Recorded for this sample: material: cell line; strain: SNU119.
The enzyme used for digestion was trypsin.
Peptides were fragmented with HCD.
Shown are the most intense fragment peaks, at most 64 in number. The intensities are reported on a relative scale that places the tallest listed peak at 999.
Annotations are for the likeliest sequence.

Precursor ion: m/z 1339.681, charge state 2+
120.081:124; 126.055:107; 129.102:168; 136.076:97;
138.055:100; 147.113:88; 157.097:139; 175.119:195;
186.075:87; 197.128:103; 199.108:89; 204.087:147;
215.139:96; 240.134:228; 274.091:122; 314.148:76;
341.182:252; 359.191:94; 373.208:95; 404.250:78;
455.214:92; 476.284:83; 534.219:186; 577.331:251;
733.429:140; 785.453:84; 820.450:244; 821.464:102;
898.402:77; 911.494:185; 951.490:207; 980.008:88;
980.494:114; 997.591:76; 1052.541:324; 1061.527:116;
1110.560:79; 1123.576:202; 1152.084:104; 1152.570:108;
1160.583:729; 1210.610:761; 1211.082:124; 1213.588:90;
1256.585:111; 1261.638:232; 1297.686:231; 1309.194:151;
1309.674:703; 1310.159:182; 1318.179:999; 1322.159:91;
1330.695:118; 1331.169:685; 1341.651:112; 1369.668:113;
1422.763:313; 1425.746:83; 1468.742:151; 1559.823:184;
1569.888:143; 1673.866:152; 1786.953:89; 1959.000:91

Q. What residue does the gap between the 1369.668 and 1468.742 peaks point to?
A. The spacing of 99.074 matches valine (V), whose residue mass is 99.068.

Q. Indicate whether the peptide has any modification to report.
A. Modified: yes (carbamylation on the N-terminus).

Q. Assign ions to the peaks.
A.
- a1, 129.102
- immonium Y, 136.076
- b1, 157.097
- y1, 175.119
- internal TP, 199.108
- b2-H2O, 240.134
- b3-H2O, 341.182
- b3, 359.191
- y4, 476.284
- internal PTYGD, 534.219
- y5, 577.331
- y7, 733.429
- y8, 820.450
- y9, 951.490
- y19++, 980.008
- y10, 1052.541
- y20++, 1061.527
- y11, 1123.576
- y22-NH3++, 1152.084
- b22++, 1152.570
- y22++, 1160.583
- y12, 1210.610
- b11, 1256.585
- y24++, 1261.638
- y13, 1309.674
- parent-NH3++, 1331.169
- b12, 1369.668
- y14, 1422.763
- b13, 1468.742
- y15, 1559.823
- y16, 1673.866
- y17, 1786.953
- y19, 1959.000

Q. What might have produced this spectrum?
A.
1) [Carbamyl]-LTTPTYGDLNHLVSATMSGVTTSLR | 99%

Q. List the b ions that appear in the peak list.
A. b1, b3, b11, b12, b13 and b22.

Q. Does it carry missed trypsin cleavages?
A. Count: 0.

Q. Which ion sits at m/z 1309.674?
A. It is y13 at m/z 1309.674: the last 13 residues (VSATMSGVTTSLR), charge 1+.